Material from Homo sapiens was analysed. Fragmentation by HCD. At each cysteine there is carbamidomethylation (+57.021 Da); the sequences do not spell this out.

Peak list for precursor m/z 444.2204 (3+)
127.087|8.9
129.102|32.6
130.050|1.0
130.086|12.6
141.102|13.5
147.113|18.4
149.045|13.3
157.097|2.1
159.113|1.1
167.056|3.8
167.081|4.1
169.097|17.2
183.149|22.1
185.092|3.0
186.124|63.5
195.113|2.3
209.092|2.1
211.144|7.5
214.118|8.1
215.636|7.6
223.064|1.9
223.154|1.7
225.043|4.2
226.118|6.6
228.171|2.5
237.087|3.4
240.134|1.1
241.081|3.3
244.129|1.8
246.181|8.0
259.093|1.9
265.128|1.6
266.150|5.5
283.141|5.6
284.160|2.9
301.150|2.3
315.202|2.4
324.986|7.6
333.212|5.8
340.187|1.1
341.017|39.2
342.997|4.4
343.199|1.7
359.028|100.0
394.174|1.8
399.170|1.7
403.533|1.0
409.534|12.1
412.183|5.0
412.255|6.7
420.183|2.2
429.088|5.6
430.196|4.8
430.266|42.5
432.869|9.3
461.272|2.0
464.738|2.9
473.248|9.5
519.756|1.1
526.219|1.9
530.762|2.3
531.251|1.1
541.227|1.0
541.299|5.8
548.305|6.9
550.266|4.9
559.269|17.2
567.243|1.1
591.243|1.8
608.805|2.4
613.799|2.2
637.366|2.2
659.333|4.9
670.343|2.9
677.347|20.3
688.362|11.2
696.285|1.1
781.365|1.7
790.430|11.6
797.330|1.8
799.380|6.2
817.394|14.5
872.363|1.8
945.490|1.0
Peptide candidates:
#1 NVGDKEEEPSVK - high
Elemental formula: C55H91N15O23
Calculated monoisotopic mass: 1329.6412 Da
Precursor mass error: -1.4 ppm
Protein: Charged multivesicular body protein 4a (CHMP4A, Q9BY43)
Position in protein: 179-190
Ion assignments:
- 129.102: y1-H2O
- 130.086: y1-NH3
- 147.113: y1
- 186.124: a2
- 214.118: b2
- 215.636: y4²⁺
- 228.171: y2-H2O
- 246.181: y2
- 266.150: internal PSV-H2O
- 284.160: internal PSV
- 301.150: internal GDK
- 315.202: y3-H2O
- 333.212: y3
- 412.255: y4-H2O
- 430.196: internal GDKE
- 430.266: y4
- 464.738: y8-NH3²⁺
- 473.248: y8²⁺
- 530.762: y9²⁺
- 541.299: y5-H2O
- 550.266: y10-H2O²⁺
- 559.269: y10²⁺
- 608.805: y11²⁺
- 670.343: y6-H2O
- 799.380: y7-H2O
- 817.394: y7
- 945.490: y8